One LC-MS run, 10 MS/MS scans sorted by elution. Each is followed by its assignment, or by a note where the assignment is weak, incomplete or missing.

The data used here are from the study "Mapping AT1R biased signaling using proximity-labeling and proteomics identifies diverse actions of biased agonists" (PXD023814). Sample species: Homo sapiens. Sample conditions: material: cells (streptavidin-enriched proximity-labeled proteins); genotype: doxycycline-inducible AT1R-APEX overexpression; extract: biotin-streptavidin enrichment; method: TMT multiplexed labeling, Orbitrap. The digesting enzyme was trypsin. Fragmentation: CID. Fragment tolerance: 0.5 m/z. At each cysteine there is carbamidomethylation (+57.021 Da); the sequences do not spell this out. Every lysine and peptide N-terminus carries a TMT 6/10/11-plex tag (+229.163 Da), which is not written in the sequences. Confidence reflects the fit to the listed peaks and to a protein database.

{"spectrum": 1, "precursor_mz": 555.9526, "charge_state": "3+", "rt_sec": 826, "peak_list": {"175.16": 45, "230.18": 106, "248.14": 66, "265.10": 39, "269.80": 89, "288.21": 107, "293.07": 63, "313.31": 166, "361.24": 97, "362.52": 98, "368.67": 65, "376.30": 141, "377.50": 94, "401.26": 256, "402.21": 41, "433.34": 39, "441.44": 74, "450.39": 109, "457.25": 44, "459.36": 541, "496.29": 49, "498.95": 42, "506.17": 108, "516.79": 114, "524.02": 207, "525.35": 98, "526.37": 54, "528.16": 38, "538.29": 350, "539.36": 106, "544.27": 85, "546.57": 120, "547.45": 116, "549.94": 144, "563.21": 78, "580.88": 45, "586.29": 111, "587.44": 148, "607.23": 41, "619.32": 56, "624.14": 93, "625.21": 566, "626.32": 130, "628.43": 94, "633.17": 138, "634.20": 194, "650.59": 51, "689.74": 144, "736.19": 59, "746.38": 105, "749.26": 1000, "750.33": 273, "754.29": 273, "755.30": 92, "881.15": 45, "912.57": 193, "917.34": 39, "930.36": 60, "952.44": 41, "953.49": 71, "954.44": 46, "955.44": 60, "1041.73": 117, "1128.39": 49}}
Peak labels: y1 = 175.16; y4++ = 269.80; y2 = 288.21; y5++ = 313.31; y3 = 401.26; y3 isotope = 402.21; y7-H2O++ = 450.39; y7++ = 459.36; b2 = 506.17; y8++ = 516.79; y4 = 538.29; y4 isotope = 539.36; precursor-H2O+++ = 549.94; b3 = 563.21; y10++ = 580.88; y5-H2O = 607.23; y5 = 625.21; y5 isotope = 626.32; b9++ = 633.17; b4 = 634.20; b10++ = 689.74; b11++ = 746.38; b5 = 749.26; b5 isotope = 750.33; y6 = 754.29; y6 isotope = 755.30; y7 = 917.34; b8 = 1128.39
Candidate sequences:
1) FEGADYESHLLR - confident, 99%
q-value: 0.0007
Taxon: Homo sapiens

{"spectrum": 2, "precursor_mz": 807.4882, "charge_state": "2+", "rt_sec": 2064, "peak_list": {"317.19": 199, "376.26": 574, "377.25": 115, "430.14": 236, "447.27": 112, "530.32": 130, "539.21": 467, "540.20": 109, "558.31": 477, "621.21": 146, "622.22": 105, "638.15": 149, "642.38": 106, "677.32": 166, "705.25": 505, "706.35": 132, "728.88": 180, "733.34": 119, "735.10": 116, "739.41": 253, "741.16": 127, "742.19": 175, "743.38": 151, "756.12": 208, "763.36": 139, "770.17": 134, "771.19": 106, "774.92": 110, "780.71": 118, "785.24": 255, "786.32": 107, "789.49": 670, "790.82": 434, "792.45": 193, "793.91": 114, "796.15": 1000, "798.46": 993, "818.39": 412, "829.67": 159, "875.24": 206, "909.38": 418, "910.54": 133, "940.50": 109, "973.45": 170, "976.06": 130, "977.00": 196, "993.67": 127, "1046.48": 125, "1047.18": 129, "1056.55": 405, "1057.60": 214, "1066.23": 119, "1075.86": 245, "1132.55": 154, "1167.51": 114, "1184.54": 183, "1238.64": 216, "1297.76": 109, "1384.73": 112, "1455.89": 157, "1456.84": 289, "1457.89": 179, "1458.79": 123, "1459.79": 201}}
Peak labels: b1 = 317.19; y1 = 376.26; y1 isotope = 377.25; b2 = 430.14; a3 = 530.32; y2 = 539.21; b3 = 558.31; y3-NH3 = 621.21; y3 = 638.15; a4 = 677.32; b4 = 705.25; b4 isotope = 706.35; y4 = 739.41; y5 = 796.15; precursor-H2O++ = 798.46; b5 = 818.39; b6 = 875.24; y6 = 909.38; y6 isotope = 910.54; y7 = 1056.55; y8-NH3 = 1167.51; y8 = 1184.54; b9 = 1238.64; y9 = 1297.76
Candidate sequences:
1) SIQFLGTVYK - confident, 99%
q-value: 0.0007
Taxon: Homo sapiens

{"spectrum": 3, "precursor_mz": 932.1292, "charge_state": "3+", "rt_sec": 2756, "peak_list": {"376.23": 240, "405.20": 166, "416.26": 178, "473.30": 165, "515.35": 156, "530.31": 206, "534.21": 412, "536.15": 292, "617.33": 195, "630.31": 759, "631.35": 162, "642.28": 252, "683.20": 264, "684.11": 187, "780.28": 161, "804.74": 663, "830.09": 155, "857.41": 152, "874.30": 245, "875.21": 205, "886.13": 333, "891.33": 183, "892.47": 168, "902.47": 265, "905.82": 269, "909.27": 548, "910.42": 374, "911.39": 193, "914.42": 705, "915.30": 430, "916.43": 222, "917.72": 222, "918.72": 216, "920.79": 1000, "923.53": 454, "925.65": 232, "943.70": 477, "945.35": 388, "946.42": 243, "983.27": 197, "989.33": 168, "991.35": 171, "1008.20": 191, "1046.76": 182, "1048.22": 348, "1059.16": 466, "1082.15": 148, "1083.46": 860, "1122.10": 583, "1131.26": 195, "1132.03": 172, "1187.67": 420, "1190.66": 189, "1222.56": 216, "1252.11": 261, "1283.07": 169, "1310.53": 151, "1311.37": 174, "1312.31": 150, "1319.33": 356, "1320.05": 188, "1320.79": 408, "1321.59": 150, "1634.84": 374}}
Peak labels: y1 = 376.23; b2 = 416.26; y2 = 473.30; b3 = 515.35; y3 = 530.31; y4 = 617.33; b4 = 630.31; b4 isotope = 631.35; y5 = 780.28; y12++ = 804.74; b14++ = 886.13; y6-H2O = 891.33; y6 = 909.27; y6 isotope = 910.42; y14++ = 925.65; b15++ = 943.70; b7 = 945.35; b7 isotope = 946.42; y15++ = 983.27; b16++ = 1008.20; y17++ = 1083.46; b9 = 1187.67
Candidate sequences:
1) SVVDSLDIESMTIEDEYSGPK with a sodium ion in place of a proton (+21.982 Da); the site is not settled - probable, 90%
Taxon: Homo sapiens

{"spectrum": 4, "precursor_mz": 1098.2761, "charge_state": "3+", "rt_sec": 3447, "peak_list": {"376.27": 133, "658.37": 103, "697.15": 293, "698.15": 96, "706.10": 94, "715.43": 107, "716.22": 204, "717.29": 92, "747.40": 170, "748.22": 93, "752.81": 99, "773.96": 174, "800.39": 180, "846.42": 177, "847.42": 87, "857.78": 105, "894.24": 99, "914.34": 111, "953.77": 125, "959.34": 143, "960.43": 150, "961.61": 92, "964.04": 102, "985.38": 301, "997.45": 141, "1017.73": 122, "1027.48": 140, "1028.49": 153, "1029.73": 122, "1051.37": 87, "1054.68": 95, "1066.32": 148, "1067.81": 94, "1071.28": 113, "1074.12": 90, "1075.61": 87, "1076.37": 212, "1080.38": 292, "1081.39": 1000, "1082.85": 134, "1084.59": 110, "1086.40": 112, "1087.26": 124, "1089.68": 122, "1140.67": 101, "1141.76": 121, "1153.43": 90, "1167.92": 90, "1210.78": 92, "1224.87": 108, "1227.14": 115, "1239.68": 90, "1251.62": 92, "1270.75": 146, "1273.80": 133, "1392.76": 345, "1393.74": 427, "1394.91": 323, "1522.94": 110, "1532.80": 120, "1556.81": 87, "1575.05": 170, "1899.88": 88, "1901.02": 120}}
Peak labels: y1 = 376.27; y4 = 747.40; y4 isotope = 748.22; b6 = 800.39; y5 = 846.42; y5 isotope = 847.42; b7 = 914.34; b8 = 1027.48; y18++ = 1076.37; b20-H2O++ = 1089.68; b9 = 1140.67; b10-H2O = 1251.62; y11 = 1392.76; b13 = 1556.81; b16 = 1899.88; b16 isotope = 1901.02
Candidate sequences:
1) VLGETANILETGETLEPAGAHLVLEEK selected as M+1 - probable, 90%
Taxon: Homo sapiens

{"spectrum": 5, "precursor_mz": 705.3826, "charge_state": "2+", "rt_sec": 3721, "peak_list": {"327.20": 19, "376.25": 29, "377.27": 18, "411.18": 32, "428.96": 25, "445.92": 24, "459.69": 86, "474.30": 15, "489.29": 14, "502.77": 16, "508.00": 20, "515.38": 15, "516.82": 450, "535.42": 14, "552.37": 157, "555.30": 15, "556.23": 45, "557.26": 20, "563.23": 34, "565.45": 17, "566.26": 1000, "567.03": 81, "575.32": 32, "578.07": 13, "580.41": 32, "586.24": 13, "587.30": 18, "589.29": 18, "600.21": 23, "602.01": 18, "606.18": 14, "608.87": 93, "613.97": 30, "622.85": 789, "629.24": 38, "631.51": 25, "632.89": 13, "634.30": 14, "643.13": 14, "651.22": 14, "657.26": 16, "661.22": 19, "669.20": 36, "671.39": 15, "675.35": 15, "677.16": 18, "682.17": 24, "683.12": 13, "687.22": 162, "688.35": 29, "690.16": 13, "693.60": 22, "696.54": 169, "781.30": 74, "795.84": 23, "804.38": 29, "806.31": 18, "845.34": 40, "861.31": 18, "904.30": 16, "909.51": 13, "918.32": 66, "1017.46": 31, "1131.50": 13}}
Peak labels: b5++ = 459.69; b6++ = 516.82; b2 = 563.23; b7++ = 566.26; b8++ = 622.85; y5 = 629.24; precursor-H2O++ = 696.54; b4 = 781.30; b5 = 918.32
Candidate sequences:
1) FWFAHNVLF - confident, 98%
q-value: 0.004
Taxon: Homo sapiens

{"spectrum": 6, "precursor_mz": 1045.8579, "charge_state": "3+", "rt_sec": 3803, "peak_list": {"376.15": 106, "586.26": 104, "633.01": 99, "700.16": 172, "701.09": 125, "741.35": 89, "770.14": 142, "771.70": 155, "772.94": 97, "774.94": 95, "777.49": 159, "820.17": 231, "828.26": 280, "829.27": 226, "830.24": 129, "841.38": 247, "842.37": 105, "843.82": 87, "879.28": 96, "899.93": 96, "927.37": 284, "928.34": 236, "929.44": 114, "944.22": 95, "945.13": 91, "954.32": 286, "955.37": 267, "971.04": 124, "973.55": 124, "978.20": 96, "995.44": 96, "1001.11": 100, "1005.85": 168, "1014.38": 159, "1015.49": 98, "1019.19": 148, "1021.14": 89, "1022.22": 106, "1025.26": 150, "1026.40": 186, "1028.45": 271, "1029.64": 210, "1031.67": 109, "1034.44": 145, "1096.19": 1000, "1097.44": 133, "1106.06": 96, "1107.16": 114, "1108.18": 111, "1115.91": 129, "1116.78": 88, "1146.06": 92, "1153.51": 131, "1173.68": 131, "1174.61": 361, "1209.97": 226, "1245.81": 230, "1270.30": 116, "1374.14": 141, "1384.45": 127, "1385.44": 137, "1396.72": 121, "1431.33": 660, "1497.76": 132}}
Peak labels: b3 = 586.26; y6 = 741.35; b5 = 770.14; y7 = 828.26; b6 = 841.38; b6 isotope = 842.37; y15++ = 927.37; b7 = 954.32; b8 = 1025.26; b9 = 1153.51; y20-H2O++ = 1174.61; y11 = 1384.45; y11 isotope = 1385.44
Candidate sequences:
1) VEQIAAIAQELNELDYYDSHN(+0.98)VNTR - possible, 60%
2) VEQIAAIAQELNELDYYDSHNVN(+0.98)TR - unlikely, 35%
The doubt is over which residue is modified.
Taxon: Homo sapiens

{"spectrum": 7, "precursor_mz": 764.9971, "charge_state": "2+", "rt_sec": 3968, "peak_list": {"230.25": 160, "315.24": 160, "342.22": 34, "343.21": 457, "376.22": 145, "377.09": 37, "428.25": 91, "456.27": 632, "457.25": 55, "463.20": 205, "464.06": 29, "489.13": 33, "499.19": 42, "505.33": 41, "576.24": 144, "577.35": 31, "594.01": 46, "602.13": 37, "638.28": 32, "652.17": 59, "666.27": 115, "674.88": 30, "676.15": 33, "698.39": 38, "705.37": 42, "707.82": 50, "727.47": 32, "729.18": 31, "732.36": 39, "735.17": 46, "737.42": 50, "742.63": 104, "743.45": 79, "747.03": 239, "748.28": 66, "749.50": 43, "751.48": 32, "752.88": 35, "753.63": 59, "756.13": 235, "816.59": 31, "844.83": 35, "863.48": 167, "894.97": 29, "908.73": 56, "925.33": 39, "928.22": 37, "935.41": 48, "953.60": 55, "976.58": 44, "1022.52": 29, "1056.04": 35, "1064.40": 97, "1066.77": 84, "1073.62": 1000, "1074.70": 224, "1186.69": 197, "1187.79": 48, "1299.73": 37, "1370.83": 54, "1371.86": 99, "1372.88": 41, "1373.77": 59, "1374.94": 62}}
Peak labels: a1 = 315.24; b1 = 343.21; y1 = 376.22; y1 isotope = 377.09; a2 = 428.25; b2 = 456.27; b2 isotope = 457.25; y2 = 463.20; y2 isotope = 464.06; y3 = 576.24; y3 isotope = 577.35; y8++ = 594.01; precursor-H2O++ = 756.13; y5 = 863.48; b6 = 953.60; y6 = 976.58; b7 = 1066.77; y7 = 1073.62; y7 isotope = 1074.70; y8 = 1186.69; y8 isotope = 1187.79
Candidate sequences:
1) LLPLTWLSK - confident, 99%
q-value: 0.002
Taxon: Homo sapiens

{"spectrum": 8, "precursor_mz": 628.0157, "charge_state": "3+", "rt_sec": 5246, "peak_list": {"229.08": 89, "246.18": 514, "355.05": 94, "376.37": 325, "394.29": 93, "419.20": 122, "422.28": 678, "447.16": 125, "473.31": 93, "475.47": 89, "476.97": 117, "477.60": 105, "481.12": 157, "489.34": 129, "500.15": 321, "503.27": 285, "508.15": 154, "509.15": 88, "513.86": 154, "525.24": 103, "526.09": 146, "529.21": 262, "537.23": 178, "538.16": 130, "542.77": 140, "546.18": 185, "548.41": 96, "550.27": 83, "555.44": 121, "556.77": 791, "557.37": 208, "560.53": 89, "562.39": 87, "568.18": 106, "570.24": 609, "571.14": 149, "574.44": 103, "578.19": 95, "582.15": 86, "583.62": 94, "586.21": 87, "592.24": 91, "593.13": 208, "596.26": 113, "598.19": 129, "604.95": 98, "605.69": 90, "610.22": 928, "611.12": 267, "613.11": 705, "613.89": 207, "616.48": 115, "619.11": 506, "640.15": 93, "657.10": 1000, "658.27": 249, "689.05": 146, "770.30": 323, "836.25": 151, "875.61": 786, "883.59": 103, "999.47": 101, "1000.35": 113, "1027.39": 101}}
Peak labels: y2 = 246.18; y4 = 473.31; b2 = 476.97; b7++ = 556.77; y5 = 570.24; y5 isotope = 571.14; b8++ = 613.11; y6 or b9++ = 657.10; y7 = 770.30; b5 = 836.25; b13++ = 875.61; y8 = 883.59; b6 = 999.47
Candidate sequences:
1) CSLVFYILSPLNLN - confident, 99%
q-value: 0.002
Taxon: Homo sapiens

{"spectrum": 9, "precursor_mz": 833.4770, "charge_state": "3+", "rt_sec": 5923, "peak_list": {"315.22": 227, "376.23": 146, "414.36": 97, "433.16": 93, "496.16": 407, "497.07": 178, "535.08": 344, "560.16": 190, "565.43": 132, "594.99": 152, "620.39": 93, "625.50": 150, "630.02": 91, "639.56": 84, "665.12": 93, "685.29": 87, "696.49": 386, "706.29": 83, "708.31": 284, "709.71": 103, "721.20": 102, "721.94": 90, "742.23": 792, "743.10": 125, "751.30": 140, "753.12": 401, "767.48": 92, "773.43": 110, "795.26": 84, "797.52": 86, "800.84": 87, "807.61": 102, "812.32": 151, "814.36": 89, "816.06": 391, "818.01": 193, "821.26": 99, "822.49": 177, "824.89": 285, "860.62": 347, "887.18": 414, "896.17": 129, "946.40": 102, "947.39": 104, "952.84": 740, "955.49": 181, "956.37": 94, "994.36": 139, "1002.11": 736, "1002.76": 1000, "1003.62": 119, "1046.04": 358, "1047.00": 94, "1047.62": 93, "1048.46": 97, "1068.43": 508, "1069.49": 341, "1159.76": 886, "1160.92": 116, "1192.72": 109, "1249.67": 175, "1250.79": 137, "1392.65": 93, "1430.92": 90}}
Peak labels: a1 = 315.22; y4 = 496.16; y4 isotope = 497.07; b10++ = 696.49; y6 = 708.31; b11++ = 753.12; b13++ = 860.62; b14-H2O++ = 887.18; b14++ = 896.17; b15++ = 952.84; b6 = 955.49; b6 isotope = 956.37; y9 = 994.36; b16++ = 1002.11; b17++ = 1046.04; b7 = 1068.43; b7 isotope = 1069.49
Candidate sequences:
1) LFYTSNIPIILQSALVSNLY - probable, 90%
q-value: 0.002

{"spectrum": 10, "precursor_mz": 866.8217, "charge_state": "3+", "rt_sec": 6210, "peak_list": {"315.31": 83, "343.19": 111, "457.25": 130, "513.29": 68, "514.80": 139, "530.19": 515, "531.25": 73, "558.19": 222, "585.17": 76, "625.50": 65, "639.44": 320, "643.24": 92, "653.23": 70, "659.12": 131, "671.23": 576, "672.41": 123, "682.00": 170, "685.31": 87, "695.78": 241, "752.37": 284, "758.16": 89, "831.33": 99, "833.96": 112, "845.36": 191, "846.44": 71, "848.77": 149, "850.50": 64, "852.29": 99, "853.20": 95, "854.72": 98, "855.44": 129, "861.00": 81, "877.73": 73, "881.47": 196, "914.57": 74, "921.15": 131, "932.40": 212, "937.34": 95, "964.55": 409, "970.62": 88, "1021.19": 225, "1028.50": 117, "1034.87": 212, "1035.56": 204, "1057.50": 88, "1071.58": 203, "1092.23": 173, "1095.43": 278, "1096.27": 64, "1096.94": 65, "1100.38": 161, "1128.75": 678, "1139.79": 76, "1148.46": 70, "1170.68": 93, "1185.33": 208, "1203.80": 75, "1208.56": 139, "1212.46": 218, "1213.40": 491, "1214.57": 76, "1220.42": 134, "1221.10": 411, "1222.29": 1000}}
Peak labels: no ion series assigned
Candidate sequences: no confident match